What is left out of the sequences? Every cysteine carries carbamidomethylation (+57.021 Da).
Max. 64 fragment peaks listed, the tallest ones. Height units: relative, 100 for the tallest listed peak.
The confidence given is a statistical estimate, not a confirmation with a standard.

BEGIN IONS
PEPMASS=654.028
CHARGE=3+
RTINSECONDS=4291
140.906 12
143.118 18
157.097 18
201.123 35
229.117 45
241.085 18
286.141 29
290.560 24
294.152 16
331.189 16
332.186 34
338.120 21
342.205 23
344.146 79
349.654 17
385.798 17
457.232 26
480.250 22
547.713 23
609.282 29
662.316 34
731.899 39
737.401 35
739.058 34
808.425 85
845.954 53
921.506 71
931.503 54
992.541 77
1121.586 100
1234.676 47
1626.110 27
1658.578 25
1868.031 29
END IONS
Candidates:
1) VGIDLDLLEAIAKEEGFK, 99%
Modified residues: none
Chemical formula: C89H146N20O29
Share of listed intensity explained: 63%
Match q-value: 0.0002
Protein: ABC transporter, substrate-binding protein, family 3 (ANACAC_00234, B0M9L5)
Protein positions: 56-73
Taxon: Anaerostipes caccae
Precursor neutral mass: 1959.062 Da
Residues whose order the peaks leave open: V1-G2, D4-L5, D6-L7, A12-K13, E15-K18
Fragment matches:
ion	m/z
y10	1121.586
y7	808.425
DLD internal	344.146
y9	992.541
y8	921.506
y15++	845.954
y11	1234.676
ID internal	229.117
y13++	731.899
ID-CO internal	201.123
y5	609.282
GID internal	286.141
IDLD internal	457.232
IDL internal	342.205
y4	480.250
b2	157.097

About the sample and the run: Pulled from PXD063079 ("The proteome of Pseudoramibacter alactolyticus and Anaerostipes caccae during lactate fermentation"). The study covers Anaerostipes caccae and Pseudoramibacter alactolyticus. Conditions of this sample: material: cells; time: mid-exponential phase. Enzyme used for proteolysis: trypsin. For these measurements the instrument was Q Exactive and fragmentation was done by HCD.